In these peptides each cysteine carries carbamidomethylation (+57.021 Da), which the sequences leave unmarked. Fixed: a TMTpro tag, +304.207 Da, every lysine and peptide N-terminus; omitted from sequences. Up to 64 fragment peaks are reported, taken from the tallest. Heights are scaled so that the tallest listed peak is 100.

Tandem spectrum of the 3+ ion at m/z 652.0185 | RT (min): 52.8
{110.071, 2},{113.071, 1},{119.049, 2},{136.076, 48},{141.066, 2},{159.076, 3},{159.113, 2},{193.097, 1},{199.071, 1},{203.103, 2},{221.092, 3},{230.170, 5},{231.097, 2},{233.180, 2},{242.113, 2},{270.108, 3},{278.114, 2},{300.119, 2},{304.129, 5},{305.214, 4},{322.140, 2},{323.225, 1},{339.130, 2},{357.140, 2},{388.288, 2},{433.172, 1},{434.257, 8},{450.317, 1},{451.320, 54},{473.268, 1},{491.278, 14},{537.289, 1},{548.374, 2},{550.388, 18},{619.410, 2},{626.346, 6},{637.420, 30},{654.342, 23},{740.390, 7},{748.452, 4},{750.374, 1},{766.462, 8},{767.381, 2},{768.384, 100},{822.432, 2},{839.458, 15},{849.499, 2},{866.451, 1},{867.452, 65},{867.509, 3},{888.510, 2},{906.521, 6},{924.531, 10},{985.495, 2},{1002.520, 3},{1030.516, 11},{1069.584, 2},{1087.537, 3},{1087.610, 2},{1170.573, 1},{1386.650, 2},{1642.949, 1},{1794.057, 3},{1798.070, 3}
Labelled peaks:
- 451.320: y1+
- 550.388: y2+
- 637.420: y3+
- 766.462: y4+
- 867.509: y5+
- 924.531: y6+
- 434.257: b1+
- 491.278: b2+
- 654.342: b3+
- 768.384: b4+
- 867.452: b5+
- 1030.516: b6+
- 1087.537: b7+
- 619.410: y3-H2O+
- 748.452: y4-H2O+
- 849.499: y5-H2O+
- 906.521: y6-H2O+
- 1069.584: y7-H2O+
- 473.268: b2-H2O+
- 750.374: b4-H2O+
- 1170.573: b8-H2O+
- 1386.650: b10-H2O+
- 626.346: a3+
- 740.390: a4+
- 839.458: a5+
- 1002.520: a6+
- 141.066: int GT-H2O
- 159.076: int GT
- 193.097: int GY-CO
- 203.103: int TE-CO
- 221.092: int GY
- 231.097: int TE
- 278.114: int YN
- 304.129: int YGT-H2O
- 322.140: int YGT
- 136.076: Imm-Y
- 305.214: intact tag
Ranked matches:
#1 EGYNVYGTESVK: very high
PTMs: only the fixed ones | Molecular formula: C75[13C]14H138N16[15N]4O28 | Calculated monoisotopic mass: 1953.0341 Da | Explained intensity: 90% | Backbone bonds with an ion: 11 of 11 | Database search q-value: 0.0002 | Protein's organism: Rattus norvegicus | Measured neutral mass: 1953.034 Da | Order not fixed by the main ion series: none

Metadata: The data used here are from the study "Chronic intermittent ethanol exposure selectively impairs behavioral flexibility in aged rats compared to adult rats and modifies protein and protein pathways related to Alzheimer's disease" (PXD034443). The sample was obtained from Rattus norvegicus. Experimental condition: material: hippocampus; time: young adult (8 weeks old at start); tmt mix: ethanol gavage and water gavage rats; fraction: 21. The digest was prepared with trypsin. These spectra were measured on Q Exactive HF.